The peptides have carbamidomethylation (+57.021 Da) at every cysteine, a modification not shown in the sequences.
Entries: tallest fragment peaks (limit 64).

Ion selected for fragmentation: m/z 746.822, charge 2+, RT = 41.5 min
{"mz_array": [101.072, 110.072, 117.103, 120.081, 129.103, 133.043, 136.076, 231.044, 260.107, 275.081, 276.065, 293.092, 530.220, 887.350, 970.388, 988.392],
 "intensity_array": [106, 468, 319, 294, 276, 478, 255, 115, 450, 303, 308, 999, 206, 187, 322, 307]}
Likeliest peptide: FNMHGDANTIVCN (good, 90%)
Elemental formula: C61H93N19O21S2
Calculated monoisotopic mass: 1491.6235 Da
Labelled peaks: 293.092 y2, 530.220 b4, 887.350 b8, 988.392 b9, 275.081 y2-H2O, 276.065 y2-NH3, 970.388 b9-H2O, 260.107 int VC, 110.072 immonium H, 120.081 immonium F, 133.043 immonium C(cam)

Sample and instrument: The sample was obtained from Equus caballus. The sample: material: synovial fluid; extract: ProteoMiner depleted. The protease used was trypsin. The experiment used Q Exactive as its mass spectrometer.